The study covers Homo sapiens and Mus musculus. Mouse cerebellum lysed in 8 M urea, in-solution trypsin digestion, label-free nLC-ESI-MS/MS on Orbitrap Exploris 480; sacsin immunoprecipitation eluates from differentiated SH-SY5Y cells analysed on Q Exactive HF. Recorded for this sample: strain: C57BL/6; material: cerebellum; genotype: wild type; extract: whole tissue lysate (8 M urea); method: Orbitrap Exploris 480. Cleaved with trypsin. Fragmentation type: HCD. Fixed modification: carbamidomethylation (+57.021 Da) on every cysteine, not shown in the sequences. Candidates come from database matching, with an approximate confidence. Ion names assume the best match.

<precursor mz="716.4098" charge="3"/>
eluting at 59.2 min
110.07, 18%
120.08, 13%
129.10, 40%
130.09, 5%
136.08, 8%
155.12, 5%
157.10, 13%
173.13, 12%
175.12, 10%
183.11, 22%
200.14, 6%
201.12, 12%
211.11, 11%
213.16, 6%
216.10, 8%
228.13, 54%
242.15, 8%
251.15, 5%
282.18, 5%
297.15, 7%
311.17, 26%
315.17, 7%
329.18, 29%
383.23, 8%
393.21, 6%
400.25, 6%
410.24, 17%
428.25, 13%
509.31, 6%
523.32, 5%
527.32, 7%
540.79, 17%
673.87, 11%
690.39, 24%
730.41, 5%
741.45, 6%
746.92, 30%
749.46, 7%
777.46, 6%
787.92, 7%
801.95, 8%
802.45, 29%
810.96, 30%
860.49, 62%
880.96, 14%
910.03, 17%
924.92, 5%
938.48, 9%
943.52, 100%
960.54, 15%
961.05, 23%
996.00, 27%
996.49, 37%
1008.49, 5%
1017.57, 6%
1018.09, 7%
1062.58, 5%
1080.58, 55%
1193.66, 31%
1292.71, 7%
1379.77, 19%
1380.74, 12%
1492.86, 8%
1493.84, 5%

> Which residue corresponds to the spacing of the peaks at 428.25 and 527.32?
The gap comes to 99.07. The residue that fits is valine (V), residue mass 99.07.

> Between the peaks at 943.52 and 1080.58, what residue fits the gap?
The residue matching the gap of 137.06 is histidine (H), residue mass 137.06.

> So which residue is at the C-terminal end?
That is arginine (R).

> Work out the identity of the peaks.
175.12: y1
943.52: y8
1080.58: y9
540.79: y9++
1193.66: y10
1379.77: y12
690.39: y12++
1492.86: y13
746.92: y13++
810.96: y14++
860.49: y15++
910.03: y16++
960.54: y17++
1017.57: y18++
228.13: b2
329.18: b3
428.25: b4
527.32: b5
1062.58: y9-H2O
801.95: y14-H2O++
802.45: y14-NH3++
211.11: b2-NH3
311.17: b3-H2O
410.24: b4-H2O
509.31: b5-H2O
200.14: a2
173.13: TV-CO internal
183.11: TV-H2O internal
201.12: TV internal
213.16: VI internal
216.10: NT internal
242.15: QI internal
251.15: IH internal
297.15: NTV-H2O internal
315.17: NTV internal
110.07: imm(H)
961.05: y17++ M+1

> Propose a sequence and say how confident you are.
LNTVVQISVIHPVEQTLTR, very strong, 99%

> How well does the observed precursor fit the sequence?
Computed m/z 716.4109, giving -1.6 ppm error.